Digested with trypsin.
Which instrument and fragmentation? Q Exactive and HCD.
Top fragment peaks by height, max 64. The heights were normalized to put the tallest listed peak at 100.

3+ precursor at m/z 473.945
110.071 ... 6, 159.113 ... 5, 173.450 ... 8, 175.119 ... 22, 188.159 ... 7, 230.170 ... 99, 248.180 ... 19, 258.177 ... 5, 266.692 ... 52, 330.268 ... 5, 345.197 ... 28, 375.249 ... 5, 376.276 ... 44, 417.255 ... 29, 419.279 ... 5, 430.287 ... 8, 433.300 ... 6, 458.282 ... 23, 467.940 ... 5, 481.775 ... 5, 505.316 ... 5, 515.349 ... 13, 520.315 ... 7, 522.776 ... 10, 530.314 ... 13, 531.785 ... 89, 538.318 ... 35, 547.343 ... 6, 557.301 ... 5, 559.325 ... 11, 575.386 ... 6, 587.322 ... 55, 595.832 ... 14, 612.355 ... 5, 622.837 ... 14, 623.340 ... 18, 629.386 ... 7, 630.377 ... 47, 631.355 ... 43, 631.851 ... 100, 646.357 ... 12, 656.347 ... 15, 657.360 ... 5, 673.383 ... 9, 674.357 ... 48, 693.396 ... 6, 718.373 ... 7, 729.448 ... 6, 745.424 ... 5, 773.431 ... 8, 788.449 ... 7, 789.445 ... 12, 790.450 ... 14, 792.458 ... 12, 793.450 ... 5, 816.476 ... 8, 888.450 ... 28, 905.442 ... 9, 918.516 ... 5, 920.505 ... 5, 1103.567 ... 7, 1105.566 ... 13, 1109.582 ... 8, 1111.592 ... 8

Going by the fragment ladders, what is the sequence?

The precursor has m/z 473.945 and charge 3+, which gives a neutral mass of 1418.813 Da.

Take a proton (1.007) as the start and read the b series from the N-terminus:
b1 345.197: +344.190 = D with the terminal +229.16
b2 458.282: +113.085 = L/I
b3 587.322: +129.040 = E
b4 674.357: +87.035 = S
b5 773.431: +99.074 = V
b6 888.450: +115.019 = D
Difference between MH+ less water and the last b ion: 513.36 = a gap (could be K(+229.16) + R, in either order)

From these steps alone: [TMT6plex]-DLESVD[513.36 Da]. Read L as L or I.

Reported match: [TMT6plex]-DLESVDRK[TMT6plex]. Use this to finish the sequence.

513.36 Da is RK[TMT6plex], whose residues add up to 513.359.
The peptide's calculated mass is 1418.813 Da.

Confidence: confident, 99%
Labelled peaks: intact tag (230.170); y2-NH3²⁺ (258.177); y2²⁺ (266.692); b1 (345.197); y1 (376.276); y5²⁺ (417.255); a2 (430.287); b2 (458.282); p-H2O³⁺ (467.940); y6²⁺ (481.775); y2-NH3 (515.349); b7²⁺ (522.776); y7²⁺ (538.318); a3 (559.325); b3 (587.322); y3-H2O (629.386); y3-NH3 (630.377); a4 (646.357); b4-H2O (656.347); b4 (674.357); y4-NH3 (729.448); a5 (745.424); b5 (773.431); y5-NH3 (816.476); b6 (888.450)